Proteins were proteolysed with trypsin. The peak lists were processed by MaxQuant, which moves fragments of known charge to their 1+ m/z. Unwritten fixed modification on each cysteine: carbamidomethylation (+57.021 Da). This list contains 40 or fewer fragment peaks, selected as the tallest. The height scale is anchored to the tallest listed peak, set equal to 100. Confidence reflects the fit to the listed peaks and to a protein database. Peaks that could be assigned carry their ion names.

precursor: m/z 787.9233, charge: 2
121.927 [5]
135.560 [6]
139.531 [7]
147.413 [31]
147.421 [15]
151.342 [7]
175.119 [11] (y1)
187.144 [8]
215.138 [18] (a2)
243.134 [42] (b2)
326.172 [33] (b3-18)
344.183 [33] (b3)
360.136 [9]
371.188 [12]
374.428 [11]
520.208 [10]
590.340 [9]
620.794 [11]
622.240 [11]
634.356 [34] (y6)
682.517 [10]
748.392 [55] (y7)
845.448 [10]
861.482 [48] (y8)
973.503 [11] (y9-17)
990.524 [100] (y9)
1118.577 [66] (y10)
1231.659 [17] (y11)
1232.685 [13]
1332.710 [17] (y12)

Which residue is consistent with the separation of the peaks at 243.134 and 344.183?
Taking the difference yields 101.049, in agreement with threonine (T), residue mass 101.048.

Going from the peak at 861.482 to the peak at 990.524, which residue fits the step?
Spacing 129.042 -> glutamate (E), residue mass 129.043.

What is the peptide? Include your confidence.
{"IETLQEINGSTITR": "99%"}

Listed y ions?
y1, y6, y7, y8, y9, y10, y11 and y12.

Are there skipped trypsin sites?
No missed sites.